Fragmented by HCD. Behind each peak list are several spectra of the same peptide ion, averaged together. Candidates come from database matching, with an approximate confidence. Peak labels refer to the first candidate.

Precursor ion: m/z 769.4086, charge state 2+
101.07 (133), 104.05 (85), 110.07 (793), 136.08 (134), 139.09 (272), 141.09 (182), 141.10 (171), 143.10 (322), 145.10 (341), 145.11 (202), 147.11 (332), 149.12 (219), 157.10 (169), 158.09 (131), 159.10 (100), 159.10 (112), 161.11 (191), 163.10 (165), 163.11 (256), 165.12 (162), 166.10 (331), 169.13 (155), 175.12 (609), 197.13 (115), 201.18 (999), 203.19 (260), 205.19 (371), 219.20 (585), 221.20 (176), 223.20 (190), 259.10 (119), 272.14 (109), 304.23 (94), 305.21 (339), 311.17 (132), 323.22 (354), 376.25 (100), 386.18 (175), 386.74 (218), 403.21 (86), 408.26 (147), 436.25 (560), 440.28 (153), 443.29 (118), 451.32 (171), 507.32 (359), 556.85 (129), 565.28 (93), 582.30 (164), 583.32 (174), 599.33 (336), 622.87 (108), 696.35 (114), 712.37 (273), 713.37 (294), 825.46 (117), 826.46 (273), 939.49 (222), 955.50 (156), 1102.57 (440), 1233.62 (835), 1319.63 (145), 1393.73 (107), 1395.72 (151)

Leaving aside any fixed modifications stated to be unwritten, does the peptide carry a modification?
Yes. Mods: an iTRAQ 8-plex tag on the N-terminus.

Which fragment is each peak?
| m/z | ion |
|---|---|
| 175.12 | y1 |
| 403.21 | y3 |
| 599.33 | y5 |
| 713.37 | y6 |
| 826.46 | y7 |
| 955.50 | y8 |
| 1102.57 | y9 |
| 436.25 | b1 |
| 583.32 | b2 |
| 712.37 | b3 |
| 825.46 | b4 |
| 939.49 | b5 |
| 158.09 | y1-NH3 |
| 272.14 | y2-NH3 |
| 386.18 | y3-NH3 |
| 582.30 | y5-NH3 |
| 696.35 | y6-NH3 |
| 408.26 | a1 |
| 311.17 | int NPV |
| 104.05 | imm M |
| 305.21 | tag ion |

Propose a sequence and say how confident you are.
1) (itraq8)-MFEINPVNNR	confident

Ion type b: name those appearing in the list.
b1, b2, b3, b4 and b5.

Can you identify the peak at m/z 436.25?
Ion b1 is the peak at m/z 436.25: the first residue (M), charge 1+.

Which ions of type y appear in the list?
y1, y3, y5, y6, y7, y8 and y9.